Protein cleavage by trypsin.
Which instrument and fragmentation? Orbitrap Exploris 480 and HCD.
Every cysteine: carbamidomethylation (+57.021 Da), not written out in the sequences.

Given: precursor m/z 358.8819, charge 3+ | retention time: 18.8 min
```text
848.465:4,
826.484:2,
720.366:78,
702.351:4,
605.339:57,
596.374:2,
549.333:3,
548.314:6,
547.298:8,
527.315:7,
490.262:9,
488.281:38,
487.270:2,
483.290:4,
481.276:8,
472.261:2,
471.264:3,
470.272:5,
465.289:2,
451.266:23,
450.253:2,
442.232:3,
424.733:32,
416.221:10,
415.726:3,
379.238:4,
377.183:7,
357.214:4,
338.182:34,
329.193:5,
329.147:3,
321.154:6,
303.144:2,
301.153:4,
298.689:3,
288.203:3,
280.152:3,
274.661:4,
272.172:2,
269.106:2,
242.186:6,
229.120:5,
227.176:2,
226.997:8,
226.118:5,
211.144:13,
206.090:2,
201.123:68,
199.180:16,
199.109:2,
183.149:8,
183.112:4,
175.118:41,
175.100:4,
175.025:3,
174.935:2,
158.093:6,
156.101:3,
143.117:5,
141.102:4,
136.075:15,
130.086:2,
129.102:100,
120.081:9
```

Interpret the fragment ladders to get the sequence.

The precursor m/z of 358.8819 at charge 3+ translates to a neutral mass of 1073.624 Da.

In the y series, reading runs from the C-terminus and begins at water plus a proton (19.018):
y1 175.118: +156.100 = R
y2 338.182: +163.064 = Y
y3 451.266: +113.084 = L/I
y4 548.314: +97.048 = P
y5 605.339: +57.025 = G
y6 720.366: +115.027 = D
y7 848.465: +128.099 = K
From the last y ion up to MH+: 226.17 = perhaps L/I + L/I

b series, reading in from the N-terminus, initial value a proton (1.007):
b2 227.176: +226.169 = perhaps L/I + L/I
b ion 527.315: +300.139 = tentatively H + Y, or N + W, order unknown

From these steps alone: (226.169 Da)KDGPLYR. I and L are not distinguished.

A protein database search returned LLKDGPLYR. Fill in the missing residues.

226.169: LL, 226.168 by calculation
The whole peptide comes to 1073.623 Da, against 1073.624 measured.

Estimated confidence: very high, 99%
Interpreted peaks: imm. Y at 136.075, y1-NH3 at 158.093, y1 at 175.118, int(PL-CO) at 183.149, a2 at 199.180, int(PL) at 211.144, b2 at 227.176, int(LK) at 242.186, y4^2 at 274.661, y2-NH3 at 321.154, y2 at 338.182, int(LKD) at 357.214, y7-H2O^2 at 415.726, y7-NH3^2 at 416.221, y7^2 at 424.733, y3 at 451.266, y8^2 at 481.276, b5 at 527.315, y4 at 548.314, y5 at 605.339, y6-H2O at 702.351, y6 at 720.366, y7 at 848.465